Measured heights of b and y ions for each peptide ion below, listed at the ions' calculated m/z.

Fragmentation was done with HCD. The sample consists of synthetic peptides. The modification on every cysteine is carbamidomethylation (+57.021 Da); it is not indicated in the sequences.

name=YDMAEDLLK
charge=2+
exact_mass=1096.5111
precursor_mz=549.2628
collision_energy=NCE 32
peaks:
147.113 17 [y1]
260.197 19 [y2]
279.098 79 [b2]
373.281 19 [y3]
410.138 6 [b3]
410.218 2 [y7++]
488.308 19 [y4]
617.350 30 [y5]
688.388 74 [y6]
819.428 100 [y7]
934.455 75 [y8]

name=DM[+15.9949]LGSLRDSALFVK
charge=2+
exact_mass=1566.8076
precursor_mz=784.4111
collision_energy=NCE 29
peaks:
147.113 91 [y1]
246.181 80 [y2]
263.070 20 [b2]
376.154 4 [b3]
393.250 46 [y3]
496.229 4 [b9++]
506.334 13 [y4]
531.748 17 [b10++]
588.290 33 [b11++]
596.838 6 [y11++]
653.380 12 [y12++]
661.824 15 [b12++]
664.403 18 [y6]
711.358 4 [b13++]
726.898 57 [y13++]
904.419 11 [b8]
1062.488 47 [b10]
1175.573 100 [b11]
1192.668 15 [y11]
1305.753 4 [y12]
1322.641 78 [b12]
1421.709 37 [b13]

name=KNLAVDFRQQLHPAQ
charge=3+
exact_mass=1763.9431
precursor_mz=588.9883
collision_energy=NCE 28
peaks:
147.076 29 [y1]
218.114 9 [y2]
243.145 4 [b2]
315.166 79 [y3]
356.229 4 [b3]
427.266 2 [b4]
452.225 5 [y4]
526.335 2 [b5]
562.802 100 [y9++]
565.309 2 [y5]
600.828 4 [b10++]
620.315 5 [y10++]
641.362 39 [b6]
657.370 11 [b11++]
669.849 8 [y11++]
705.368 23 [y12++]
725.899 70 [b12++]
761.910 29 [y13++]
774.426 2 [b13++]
809.944 13 [b14++]
818.931 52 [y14++]
1313.732 1 [b11]

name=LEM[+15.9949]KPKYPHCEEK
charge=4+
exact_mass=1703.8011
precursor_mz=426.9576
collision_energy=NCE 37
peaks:
147.113 33 [y1]
243.134 7 [b2]
276.155 22 [y2]
351.647 15 [y5++]
400.174 29 [y6++]
405.198 8 [y3]
481.705 7 [y7++]
545.753 9 [y8++]
565.229 64 [y4]
594.279 45 [y9++]
658.327 6 [y10++]
702.288 51 [y5]
799.340 100 [y6]
962.404 32 [y7]
1090.499 7 [y8]
1187.551 6 [y9]

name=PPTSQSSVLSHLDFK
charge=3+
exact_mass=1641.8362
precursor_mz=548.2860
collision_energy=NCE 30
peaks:
147.113 25 [y1]
195.113 1 [b2]
294.181 66 [y2]
330.179 4 [y5++]
373.695 7 [y6++]
383.193 2 [b4]
409.208 6 [y3]
430.237 7 [y7++]
511.251 6 [b5]
522.292 12 [y4]
523.287 2 [y9++]
561.283 9 [b11++]
566.803 2 [y10++]
617.825 8 [b12++]
630.833 1 [y11++]
659.351 10 [y5]
674.349 6 [y12++]
675.338 100 [b13++]
685.315 16 [b7]
724.873 4 [y13++]
746.383 29 [y6]
773.399 19 [y14++]
784.384 23 [b8]
859.467 21 [y7]
897.468 9 [b9]
958.536 5 [y8]
984.500 6 [b10]
1045.568 2 [y9]
1132.600 2 [y10]

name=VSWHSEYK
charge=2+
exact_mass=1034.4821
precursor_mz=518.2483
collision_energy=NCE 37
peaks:
147.113 53 [y1]
187.108 17 [b2]
310.176 80 [y2]
332.158 34 [y5++]
425.198 14 [y6++]
439.219 11 [y3]
468.714 25 [y7++]
510.246 6 [b4]
526.251 81 [y4]
597.278 7 [b5]
663.310 100 [y5]
726.321 7 [b6]
849.389 23 [y6]
936.421 35 [y7]

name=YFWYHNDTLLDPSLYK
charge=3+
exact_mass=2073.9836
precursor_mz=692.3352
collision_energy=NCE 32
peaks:
147.113 12 [y1]
304.176 5 [y5++]
310.176 20 [y2]
311.139 11 [b2]
423.260 6 [y3]
497.218 3 [b3]
510.292 6 [y4]
607.345 100 [y5]
708.362 13 [y12++]
722.372 21 [y6]
789.894 5 [y13++]
797.341 2 [b5]
835.456 20 [y7]
882.933 6 [y14++]
911.383 3 [b6]
948.540 6 [y8]
956.467 4 [y15++]
1026.410 5 [b7]
1049.588 5 [y9]
1127.458 11 [b8]
1164.615 3 [y10]
1240.542 3 [b9]
1278.658 7 [y11]
1415.717 2 [y12]

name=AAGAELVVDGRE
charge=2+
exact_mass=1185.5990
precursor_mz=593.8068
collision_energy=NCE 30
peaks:
143.081 17 [b2]
200.103 41 [b3]
271.140 21 [b4]
304.162 1 [y2]
361.183 39 [y3]
400.183 21 [b5]
476.210 31 [y4]
513.267 21 [b6]
575.278 89 [y5]
612.335 10 [b7]
674.347 100 [y6]
711.404 2 [b8]
787.431 64 [y7]
916.473 47 [y8]
987.511 7 [y9]
1044.532 27 [y10]
1115.569 1 [y11]

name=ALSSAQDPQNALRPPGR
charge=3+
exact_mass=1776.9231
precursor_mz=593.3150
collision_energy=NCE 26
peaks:
185.128 20 [b2]
272.160 6 [b3]
359.193 1 [b4]
426.246 3 [y4]
430.230 2 [b5]
553.315 79 [y10++]
610.828 29 [y11++]
673.315 2 [b7]
674.858 45 [y12++]
710.376 30 [y13++]
753.892 34 [y14++]
797.408 100 [y15++]

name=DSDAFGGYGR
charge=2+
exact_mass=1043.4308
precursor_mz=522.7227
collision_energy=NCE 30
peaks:
175.119 4 [y1]
203.066 16 [b2]
232.140 4 [y2]
318.093 42 [b3]
328.661 4 [y6++]
389.130 19 [b4]
395.204 3 [y3]
452.225 14 [y4]
509.247 100 [y5]
536.199 2 [b5]
656.315 81 [y6]
727.352 30 [y7]
842.379 21 [y8]

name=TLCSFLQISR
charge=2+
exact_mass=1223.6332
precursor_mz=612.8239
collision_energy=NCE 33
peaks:
175.119 11 [y1]
215.139 26 [b2]
262.151 14 [y2]
375.170 5 [b3]
375.235 15 [y3]
462.202 1 [b4]
503.294 22 [y4]
505.758 8 [y8++]
616.378 31 [y5]
763.446 27 [y6]
850.478 59 [y7]
1010.509 100 [y8]

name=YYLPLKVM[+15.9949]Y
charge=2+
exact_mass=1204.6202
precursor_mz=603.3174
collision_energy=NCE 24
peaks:
182.081 2 [y1]
327.134 71 [b2]
329.117 2 [y2]
383.712 9 [y6++]
440.218 17 [b3]
440.254 8 [y7++]
512.780 2 [b8++]
556.280 2 [y4]
669.364 2 [y5]
766.417 100 [y6]
877.518 1 [b7]
879.501 36 [y7]
1024.554 2 [b8]
1042.564 3 [y8]

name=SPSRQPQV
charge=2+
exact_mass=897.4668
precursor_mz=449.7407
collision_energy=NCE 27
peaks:
118.086 14 [y1]
185.092 44 [b2]
278.646 21 [b5++]
327.172 34 [b6++]
343.198 31 [y3]
391.201 68 [b7++]
406.225 78 [y7++]
428.225 21 [b4]
556.284 100 [b5]
627.357 12 [y5]
714.389 74 [y6]
781.395 32 [b7]
811.442 9 [y7]

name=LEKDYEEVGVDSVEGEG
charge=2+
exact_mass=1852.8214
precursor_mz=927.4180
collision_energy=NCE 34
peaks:
205.082 40 [y2]
243.134 40 [b2]
262.103 48 [y3]
391.146 52 [y4]
486.256 100 [b4]
490.214 16 [y5]
532.251 20 [b9++]
639.298 12 [b11++]
649.319 48 [b5]
778.362 64 [b6]
907.404 88 [b7]
1006.473 88 [b8]
1063.494 80 [b9]
1162.563 48 [b10]
1277.590 16 [b11]
1364.622 28 [b12]